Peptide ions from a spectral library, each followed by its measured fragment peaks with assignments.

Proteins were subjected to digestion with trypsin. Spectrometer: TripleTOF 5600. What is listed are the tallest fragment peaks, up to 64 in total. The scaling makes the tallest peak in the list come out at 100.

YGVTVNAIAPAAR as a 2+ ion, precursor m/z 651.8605
* 1302.72 ... 100.0 precursor
* 783.44 ... 58.5 y(8)
* 598.37 ... 25.5 y(6)
* 485.28 ... 24.6 y(5)
* 414.25 ... 22.0 y(4)
* 669.42 ... 18.6
* 983.56 ... 15.0 y(10)
* 882.53 ... 14.1
* 221.09 ... 12.8 b(2)
* 403.20 ... 12.7 b(4)-H2O
* 882.51 ... 9.5 y(9)
* 784.47 ... 7.7
* 421.21 ... 7.3 b(4)
* 882.49 ... 6.8
* 688.33 ... 6.8 b(7)-NH3
* 320.16 ... 6.7 b(3)
* 502.27 ... 6.4 b(5)-H2O
* 669.38 ... 5.9
* 397.21 ... 5.4 y(4)-NH3
* 818.44 ... 5.4 b(8)
* 983.59 ... 5.0
* 240.13 ... 5.0
* 520.28 ... 5.0 b(5)
* 492.27 ... 4.6
* 1284.71 ... 4.6
* 889.47 ... 4.5 b(9)
* 983.52 ... 4.5
* 705.36 ... 4.5 b(7)
* 467.27 ... 4.2
* 485.30 ... 4.1
* 598.40 ... 3.7
* 397.23 ... 3.6
* 492.30 ... 3.6
* 598.33 ... 3.4
* 173.13 ... 3.3 VT-CO internal
* 292.16 ... 3.2 a(3)
* 229.12 ... 3.1
* 201.12 ... 3.1 VT internal
* 471.28 ... 2.9
* 315.17 ... 2.8
* 687.32 ... 2.8
* 517.26 ... 2.7
* 882.55 ... 2.7
* 588.28 ... 2.7
* 136.07 ... 2.7 imm. Y
* 474.27 ... 2.7
* 572.25 ... 2.7
* 599.27 ... 2.7
* 660.34 ... 2.7
* 872.46 ... 2.6 b(9)-NH3
* 794.42 ... 2.4
* 475.26 ... 2.4
* 1082.63 ... 2.3 y(11)
* 400.23 ... 2.3
* 701.35 ... 2.3
* 481.29 ... 2.2
* 634.32 ... 2.2 b(6)
* 141.10 ... 2.2
* 258.14 ... 2.2 GVT internal
* 300.16 ... 2.2
* 374.21 ... 2.2
* 393.21 ... 2.2 a(4)
* 339.20 ... 2.0
* 766.45 ... 1.9
Match probability: 99%

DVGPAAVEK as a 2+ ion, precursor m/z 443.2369
* 671.37 ... 100.0 y(7)
* 187.11 ... 56.1 a(2)
* 215.10 ... 16.6 b(2)
* 127.09 ... 15.7 GP-CO internal
* 614.35 ... 15.3 y(6)
* 226.12 ... 12.9 GPA internal
* 375.22 ... 10.3 y(3)
* 142.09 ... 9.9
* 240.13 ... 8.3 PAA internal
* 269.16 ... 8.0
* 155.08 ... 7.7 GP internal
* 396.22 ... 7.7
* 169.10 ... 7.0 PA internal
* 297.16 ... 6.8 GPAA internal
* 446.26 ... 6.5 y(4)
* 258.15 ... 6.3 y(2)-H2O
* 517.30 ... 6.1 y(5)
* 368.24 ... 5.4
* 351.20 ... 5.3
* 129.10 ... 5.0 y(1)-H2O
* 336.19 ... 5.0 y(7)(2+)
* 307.68 ... 4.8 y(6)(2+)
* 276.17 ... 4.3
* 276.15 ... 4.2 y(2)
* 885.47 ... 4.2 precursor
* 147.11 ... 4.1 y(1)
* 272.12 ... 3.7 b(3)
* 368.22 ... 3.5
* 653.36 ... 3.5 y(7)-H2O
* 252.13 ... 3.3
* 141.10 ... 3.1 PA-CO internal
* 280.17 ... 3.1
* 208.11 ... 2.8
* 130.09 ... 2.6 y(1)-NH3
* 426.19 ... 2.6
* 339.21 ... 2.4 PAAV internal
* 311.21 ... 2.3
* 434.23 ... 2.3 precursor-H2O(2+)
* 517.32 ... 2.2
* 124.07 ... 2.2
* 408.19 ... 2.2
* 671.32 ... 2.1
* 525.28 ... 1.9
* 209.13 ... 1.9
* 170.08 ... 1.8
* 229.12 ... 1.8
* 390.71 ... 1.8
* 525.26 ... 1.7
* 330.16 ... 1.7
* 669.26 ... 1.5
* 335.17 ... 1.5
* 780.44 ... 1.5
* 254.11 ... 1.4 b(3)-H2O
* 406.21 ... 1.4
* 615.35 ... 1.4
* 171.12 ... 1.4
* 143.12 ... 1.4
* 380.20 ... 1.4
* 671.42 ... 1.4
* 258.14 ... 1.3
* 325.19 ... 1.3 VGPA internal
* 468.25 ... 1.3
* 672.35 ... 1.2
* 450.23 ... 1.1
Match probability: 99%

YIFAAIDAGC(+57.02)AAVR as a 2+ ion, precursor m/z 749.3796
* 1497.75 ... 100.0 precursor
* 819.38 ... 29.8 y(8)
* 932.47 ... 28.2 y(9)
* 633.31 ... 23.8 y(6)
* 1003.51 ... 23.0 y(10)
* 1221.60 ... 22.9 y(12)
* 249.16 ... 22.4 a(2)
* 704.34 ... 21.6 y(7)
* 819.40 ... 20.7
* 424.23 ... 14.4 b(3)
* 576.29 ... 14.0 y(5)
* 566.30 ... 13.0 b(5)
* 611.30 ... 11.6 y(12)(2+)
* 277.15 ... 11.5 b(2)
* 819.35 ... 11.5
* 1074.52 ... 10.8 y(11)
* 1003.47 ... 9.8
* 495.26 ... 9.0 b(4)
* 679.39 ... 9.0 b(6)
* 933.46 ... 8.3
* 219.11 ... 8.2 FA internal
* 1221.64 ... 8.1
* 1074.56 ... 7.6
* 290.15 ... 6.7 FAA internal
* 424.21 ... 6.6
* 538.30 ... 6.5 a(5)
* 419.24 ... 6.0
* 932.51 ... 5.7
* 651.39 ... 5.3 a(6)
* 932.40 ... 4.9
* 175.12 ... 4.9 y(1)
* 453.21 ... 4.9
* 566.27 ... 4.9
* 865.43 ... 4.3 b(8)
* 704.37 ... 4.1
* 136.07 ... 4.1
* 518.27 ... 4.1
* 740.89 ... 4.1
* 345.22 ... 3.5 y(3)
* 416.27 ... 3.5 y(4)
* 801.38 ... 3.5 y(8)-H2O
* 1153.53 ... 3.5 b(11)
* 1323.67 ... 3.5
* 308.15 ... 3.3
* 345.00 ... 3.3
* 730.33 ... 3.3
* 120.08 ... 3.2 imm. F
* 300.16 ... 3.2
* 332.20 ... 3.2
* 523.26 ... 3.2
* 723.90 ... 3.2
* 187.14 ... 2.9
* 129.06 ... 2.6
* 403.25 ... 2.6
* 445.26 ... 2.6
* 1224.59 ... 2.6 b(12)
* 425.22 ... 2.4
* 1132.56 ... 1.8
* 1323.58 ... 1.8
* 1152.61 ... 1.6
Match probability: 99%

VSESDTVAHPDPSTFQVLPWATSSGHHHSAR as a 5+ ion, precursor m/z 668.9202
* 1430.66 ... 100.0 y(13)
* 1698.76 ... 14.1 b(16)
* 1076.51 ... 12.8 y(10)
* 1333.62 ... 10.7 y(12)
* 607.31 ... 10.2 y(5)
* 470.25 ... 10.1 y(4)
* 1147.54 ... 9.5 y(11)
* 477.56 ... 9.5 y(13)(3+)
* 256.14 ... 9.2 PW-CO internal
* 1797.82 ... 8.5 b(17)
* 120.08 ... 7.8 imm. F
* 1412.65 ... 7.8 y(13)-H2O
* 284.14 ... 7.8 PW internal
* 1147.53 ... 7.4
* 1543.77 ... 7.4
* 1405.61 ... 7.2 b(14)-H2O
* 975.45 ... 6.9 y(9)
* 899.93 ... 6.4
* 276.13 ... 5.8 FQ internal
* 772.37 ... 5.8
* 1147.56 ... 5.5
* 1642.80 ... 5.3
* 1543.75 ... 4.9 y(14)
* 712.32 ... 4.8 b(14)(2+)
* 899.42 ... 4.7 b(17)(2+)
* 355.18 ... 4.6 PWA internal
* 333.19 ... 4.6 y(3)
* 888.43 ... 4.4 y(8)
* 298.14 ... 4.1 b(3)-H2O
* 1138.50 ... 4.1 b(11)
* 1387.63 ... 4.0
* 1698.79 ... 4.0
* 1315.60 ... 3.4 y(12)-H2O
* 159.09 ... 3.2 imm. W
* 1587.74 ... 3.2
* 1703.87 ... 3.1
* 601.25 ... 3.0 b(6)-H2O
* 187.11 ... 2.8 b(2)
* 110.07 ... 2.8 imm. H
* 1569.75 ... 2.8
* 1076.47 ... 2.7
* 849.91 ... 2.7
* 824.37 ... 2.7
* 1680.77 ... 2.7
* 801.39 ... 2.7 y(7)
* 824.39 ... 2.6
* 870.41 ... 2.6 y(8)-H2O
* 1098.50 ... 2.5
* 159.11 ... 2.5 a(2)
* 268.13 ... 2.4
* 1552.71 ... 2.3
* 1669.76 ... 2.3
* 1129.53 ... 2.3
* 1304.59 ... 2.3
* 125.07 ... 2.3
* 1138.53 ... 2.3
* 101.07 ... 2.3 imm. Q
* 637.64 ... 2.3
* 744.39 ... 2.3
* 221.13 ... 2.2
* 1552.68 ... 2.2 b(15)-H2O
* 275.13 ... 2.2 HH internal
* 1129.52 ... 2.2 y(11)-H2O
* 478.24 ... 2.2
Match probability: 99%

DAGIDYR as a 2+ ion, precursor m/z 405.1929
* 338.18 ... 100.0 y(2)
* 623.32 ... 91.3 y(5)
* 159.08 ... 56.5 a(2)
* 136.07 ... 30.0 imm. Y
* 453.21 ... 28.2 y(3)
* 244.10 ... 23.4 b(3)
* 321.16 ... 21.0 y(2)-NH3
* 187.07 ... 20.7 b(2)
* 175.12 ... 14.9 y(1)
* 206.09 ... 13.9
* 158.09 ... 13.1 y(1)-NH3
* 251.10 ... 12.2 DY-CO internal
* 141.07 ... 12.2
* 566.30 ... 11.1 y(4)
* 171.12 ... 10.3 GI internal
* 143.12 ... 9.6 GI-CO internal
* 624.33 ... 9.3
* 453.23 ... 8.5
* 286.14 ... 7.7
* 112.09 ... 7.6 imm. R-NH3
* 120.08 ... 7.5
* 588.35 ... 7.4
* 566.28 ... 6.5
* 114.05 ... 6.5
* 304.14 ... 6.5
* 809.39 ... 6.5
* 588.28 ... 5.8
* 279.10 ... 5.5 DY internal
* 436.18 ... 5.5 y(3)-NH3
* 233.09 ... 4.7
* 623.36 ... 4.7
* 110.07 ... 4.6
* 704.36 ... 3.9
* 713.35 ... 3.9
* 396.21 ... 3.7
* 314.14 ... 3.7
* 438.22 ... 3.7
* 553.30 ... 3.0
* 704.31 ... 3.0
* 519.27 ... 2.8
* 606.30 ... 2.8 y(5)-NH3
* 531.35 ... 1.9
* 549.28 ... 1.8
* 552.27 ... 1.8
* 633.30 ... 1.8
* 657.32 ... 1.8
* 807.36 ... 1.8
* 852.45 ... 1.8
Match probability: 99%